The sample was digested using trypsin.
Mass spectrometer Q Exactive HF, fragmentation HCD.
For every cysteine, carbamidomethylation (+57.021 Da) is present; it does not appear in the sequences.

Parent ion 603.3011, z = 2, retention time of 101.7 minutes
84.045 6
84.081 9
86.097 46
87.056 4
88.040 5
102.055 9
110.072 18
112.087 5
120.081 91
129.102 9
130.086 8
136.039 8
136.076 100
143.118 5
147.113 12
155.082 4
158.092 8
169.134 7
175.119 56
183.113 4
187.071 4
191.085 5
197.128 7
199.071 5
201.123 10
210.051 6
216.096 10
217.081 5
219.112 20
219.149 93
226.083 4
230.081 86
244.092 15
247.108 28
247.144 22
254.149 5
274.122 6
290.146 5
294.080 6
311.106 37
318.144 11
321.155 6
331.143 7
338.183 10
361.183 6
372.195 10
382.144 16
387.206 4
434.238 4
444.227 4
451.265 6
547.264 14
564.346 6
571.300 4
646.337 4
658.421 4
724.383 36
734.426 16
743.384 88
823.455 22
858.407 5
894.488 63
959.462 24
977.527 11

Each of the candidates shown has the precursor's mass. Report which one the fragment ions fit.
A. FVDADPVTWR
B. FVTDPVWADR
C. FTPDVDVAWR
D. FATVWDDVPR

(B)
Match counts for b and y ions: 4 for A, 10 for B, 2 for C and 2 for D.

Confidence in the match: high, 99%
Annotation:
219.149 → a2
120.081 → F immonium
743.384 → y6
175.119 → y1
959.462 → y8
247.144 → b2
547.264 → y4
372.195 → y6^2
158.092 → y1-17
361.183 → y3
112.087 → R-17 immonium
290.146 → y2
858.407 → y7
88.040 → D immonium
646.337 → y5
Apparently also in the isolation window: YM[+15.9949]AVCLLYR (2+), giving b2 311.106, y2 338.183, b3 382.144, y3 451.265, y5 724.383, y6 823.455, y7 894.488